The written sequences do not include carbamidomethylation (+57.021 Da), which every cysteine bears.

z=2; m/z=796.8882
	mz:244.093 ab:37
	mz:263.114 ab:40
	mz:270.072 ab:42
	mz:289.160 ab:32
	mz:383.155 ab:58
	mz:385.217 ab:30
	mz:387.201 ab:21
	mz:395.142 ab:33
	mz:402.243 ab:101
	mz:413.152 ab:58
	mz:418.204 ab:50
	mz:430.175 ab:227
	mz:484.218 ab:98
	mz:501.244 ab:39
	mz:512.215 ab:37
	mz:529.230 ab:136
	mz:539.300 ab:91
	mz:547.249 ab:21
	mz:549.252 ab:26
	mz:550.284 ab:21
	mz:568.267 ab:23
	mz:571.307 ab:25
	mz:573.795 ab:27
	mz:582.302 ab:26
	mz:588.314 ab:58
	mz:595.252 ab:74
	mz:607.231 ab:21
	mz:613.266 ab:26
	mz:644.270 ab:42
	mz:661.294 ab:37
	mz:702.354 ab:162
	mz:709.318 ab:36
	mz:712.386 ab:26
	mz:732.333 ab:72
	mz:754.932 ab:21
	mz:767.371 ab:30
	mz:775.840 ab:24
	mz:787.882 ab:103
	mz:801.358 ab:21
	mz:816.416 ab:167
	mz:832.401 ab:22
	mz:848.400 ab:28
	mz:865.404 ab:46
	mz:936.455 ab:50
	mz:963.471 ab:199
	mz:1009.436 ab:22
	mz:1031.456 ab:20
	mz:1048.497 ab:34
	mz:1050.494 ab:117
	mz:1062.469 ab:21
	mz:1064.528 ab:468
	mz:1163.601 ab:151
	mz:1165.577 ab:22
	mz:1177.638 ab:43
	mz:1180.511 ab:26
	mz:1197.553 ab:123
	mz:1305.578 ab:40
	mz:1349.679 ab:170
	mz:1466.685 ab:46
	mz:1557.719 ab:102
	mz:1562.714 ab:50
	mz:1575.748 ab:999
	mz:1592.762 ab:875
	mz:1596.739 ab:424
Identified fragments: 402.24 (y3); 539.30 (y4); 816.42 (y6); 963.47 (y7); 1064.53 (y8); 1163.60 (y9); 582.30 (y9 2+); 1349.68 (y10); 244.09 (b2); 430.18 (b3); 529.23 (b4); 1305.58 (b10); 385.22 (y3-NH3); 573.80 (y9-NH3 2+); 413.15 (b3-NH3); 512.22 (b4-NH3); 613.27 (b5-NH3); 644.27 (b10-H2O 2+); 501.24 (a4); 787.88 (prec-H2O 2+); 1592.76 (prec); 387.20 (internal WVT)
Match: QDWVTFNYHNLR
Certainty: 0.99
Calculated mass: 1591.7532 Da
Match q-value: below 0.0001
Taxon: Flavobacterium johnsoniae

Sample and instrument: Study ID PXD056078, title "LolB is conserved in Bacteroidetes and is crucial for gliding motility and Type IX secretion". Species of origin: Flavobacterium johnsoniae. Proteins were cut into peptides with trypsin. Instrument used: timsTOF Pro.